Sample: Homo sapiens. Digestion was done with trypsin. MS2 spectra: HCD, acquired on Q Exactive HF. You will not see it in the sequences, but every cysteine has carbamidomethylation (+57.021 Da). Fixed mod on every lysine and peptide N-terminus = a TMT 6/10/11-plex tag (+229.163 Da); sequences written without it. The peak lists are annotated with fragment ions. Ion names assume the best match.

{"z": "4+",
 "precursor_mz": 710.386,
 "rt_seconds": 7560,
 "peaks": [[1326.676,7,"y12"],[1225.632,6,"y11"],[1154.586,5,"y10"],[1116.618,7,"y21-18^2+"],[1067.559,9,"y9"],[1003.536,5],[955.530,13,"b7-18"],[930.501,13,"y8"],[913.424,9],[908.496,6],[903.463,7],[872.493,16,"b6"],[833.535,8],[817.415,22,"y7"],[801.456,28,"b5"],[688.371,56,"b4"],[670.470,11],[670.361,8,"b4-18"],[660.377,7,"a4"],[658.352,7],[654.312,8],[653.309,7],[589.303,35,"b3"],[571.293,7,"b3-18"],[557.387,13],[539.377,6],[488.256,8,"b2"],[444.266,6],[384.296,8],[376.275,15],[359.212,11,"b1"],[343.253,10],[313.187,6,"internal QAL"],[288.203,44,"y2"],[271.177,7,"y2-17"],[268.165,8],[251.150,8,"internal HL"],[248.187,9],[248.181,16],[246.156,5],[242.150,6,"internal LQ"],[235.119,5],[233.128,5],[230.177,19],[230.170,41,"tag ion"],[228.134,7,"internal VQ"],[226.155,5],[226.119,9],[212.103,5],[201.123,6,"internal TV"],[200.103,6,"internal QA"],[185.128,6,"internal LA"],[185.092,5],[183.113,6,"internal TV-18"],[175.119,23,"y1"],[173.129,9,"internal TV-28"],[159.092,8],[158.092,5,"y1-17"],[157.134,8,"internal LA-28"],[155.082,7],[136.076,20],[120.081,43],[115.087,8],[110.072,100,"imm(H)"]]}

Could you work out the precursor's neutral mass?
Using (m/z − 1.00728) × 4, the mass is 2837.515 Da.

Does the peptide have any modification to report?
No, there is none to report.

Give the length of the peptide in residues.
A total of 24 residues.

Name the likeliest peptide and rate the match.
EETVLATVQALQTASHLSQQADLR, high, 99%

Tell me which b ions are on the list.
b1, b2, b3, b4, b5 and b6.

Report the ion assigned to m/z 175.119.
m/z 175.119 corresponds to y1, i.e. the last residue (R), charge 1+.